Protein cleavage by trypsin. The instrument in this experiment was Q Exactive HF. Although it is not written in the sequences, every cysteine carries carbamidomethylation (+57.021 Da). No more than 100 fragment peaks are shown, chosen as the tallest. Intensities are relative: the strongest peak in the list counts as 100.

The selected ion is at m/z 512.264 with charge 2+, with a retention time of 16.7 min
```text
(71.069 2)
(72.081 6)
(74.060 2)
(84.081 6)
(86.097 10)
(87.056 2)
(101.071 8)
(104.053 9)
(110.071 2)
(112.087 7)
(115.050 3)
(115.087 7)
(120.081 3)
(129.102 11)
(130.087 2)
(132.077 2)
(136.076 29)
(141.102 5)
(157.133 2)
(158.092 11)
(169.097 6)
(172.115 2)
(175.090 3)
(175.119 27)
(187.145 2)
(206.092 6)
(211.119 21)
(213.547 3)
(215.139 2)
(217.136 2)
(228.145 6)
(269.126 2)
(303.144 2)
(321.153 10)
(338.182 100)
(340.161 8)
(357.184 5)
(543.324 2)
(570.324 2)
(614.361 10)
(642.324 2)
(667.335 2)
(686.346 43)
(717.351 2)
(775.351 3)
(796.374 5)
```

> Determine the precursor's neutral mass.
Applying (m/z − 1.00728) × 2 yields 1022.513 Da.

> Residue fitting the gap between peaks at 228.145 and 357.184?
Observed 129.039, residue mass 129.043, matched to glutamate (E).

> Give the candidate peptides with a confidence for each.
ARELTDYR
P(correct): 0.95
Alternatives: none in contention

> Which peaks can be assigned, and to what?
y1 175.119, y2 338.182, y5 667.335, y6 796.374, b2 228.145, b3 357.184, b6 686.346, y1-NH3 158.092, y2-NH3 321.153, b2-NH3 211.119, b3-NH3 340.161, internal-LT-CO 187.145, internal-LT 215.139, immonium T 74.060, immonium L/I 86.097, immonium R-NH3 112.087, immonium Y 136.076

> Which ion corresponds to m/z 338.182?
It is y2 at m/z 338.182: the last 2 residues (YR), charge 1+.

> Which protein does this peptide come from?
Translation initiation factor IF-2 (infB, A0A1I7NTP5, Hyphomicrobium facile), residues 685 to 692 (shared; other genes: 1).

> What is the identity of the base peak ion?
The identity of the m/z 338.182 peak is y2: the last 2 residues (YR), charge 1+.

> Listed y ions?
y1, y2, y5 and y6.